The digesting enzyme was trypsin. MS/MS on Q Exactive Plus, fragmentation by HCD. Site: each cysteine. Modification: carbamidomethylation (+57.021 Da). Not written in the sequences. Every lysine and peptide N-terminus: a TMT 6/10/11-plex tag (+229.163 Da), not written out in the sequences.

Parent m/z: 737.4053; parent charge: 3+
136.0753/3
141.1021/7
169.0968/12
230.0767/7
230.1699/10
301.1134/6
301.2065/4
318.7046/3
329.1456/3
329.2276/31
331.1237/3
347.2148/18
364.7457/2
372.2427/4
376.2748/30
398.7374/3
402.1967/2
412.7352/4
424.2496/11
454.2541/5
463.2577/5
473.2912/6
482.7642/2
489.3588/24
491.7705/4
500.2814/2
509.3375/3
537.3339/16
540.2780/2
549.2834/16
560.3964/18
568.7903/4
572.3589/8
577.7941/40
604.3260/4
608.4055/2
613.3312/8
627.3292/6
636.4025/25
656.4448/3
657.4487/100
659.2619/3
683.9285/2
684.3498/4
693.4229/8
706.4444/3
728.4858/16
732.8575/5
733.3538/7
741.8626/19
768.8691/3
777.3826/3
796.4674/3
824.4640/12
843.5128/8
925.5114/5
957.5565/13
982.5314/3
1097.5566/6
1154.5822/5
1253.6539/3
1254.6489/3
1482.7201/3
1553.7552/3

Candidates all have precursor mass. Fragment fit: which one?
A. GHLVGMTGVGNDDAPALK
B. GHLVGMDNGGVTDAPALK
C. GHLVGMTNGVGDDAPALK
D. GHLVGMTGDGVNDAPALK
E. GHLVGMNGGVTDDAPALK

Best fit: D

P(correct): 99%
Ions assigned: 657.4487 = y4; 577.7941 = b10++; 329.2276 = y4++; 376.2748 = y1; 636.4025 = b4; 489.3588 = y2; 741.8626 = b13++; 560.3964 = y3; 347.2148 = b5++; 537.3339 = b3; 549.2834 = b9++; 728.4858 = y5; 957.5565 = y7; 824.4640 = b6; 169.0968 = AP internal; 424.2496 = b2; 230.1699 = whole tag; 693.4229 = b5; 843.5128 = y6; 230.0767 = ND internal; 733.3538 = b13-NH3++; 141.1021 = AP-CO internal; 627.3292 = b11++; 1097.5566 = b9; 301.1134 = NDA internal; 454.2541 = b7-H2O++; 463.2577 = b7++; 1154.5822 = b10; 732.8575 = b13-H2O++; 925.5114 = b7; 684.3498 = b12++; 412.7352 = b6++; 568.7903 = b10-H2O++; 491.7705 = b8++; 777.3826 = b14++; 509.3375 = a3; 1254.6489 = b11 13C; 1553.7552 = b14; 329.1456 = VND internal; 1482.7201 = b13; 1253.6539 = b11; 982.5314 = b8; 796.4674 = a6; 331.1237 = TGDG internal; 318.7046 = b4++; 768.8691 = b14-NH3++; 540.2780 = b9-H2O++; 364.7457 = y5++; 482.7642 = b8-H2O++; 608.4055 = a4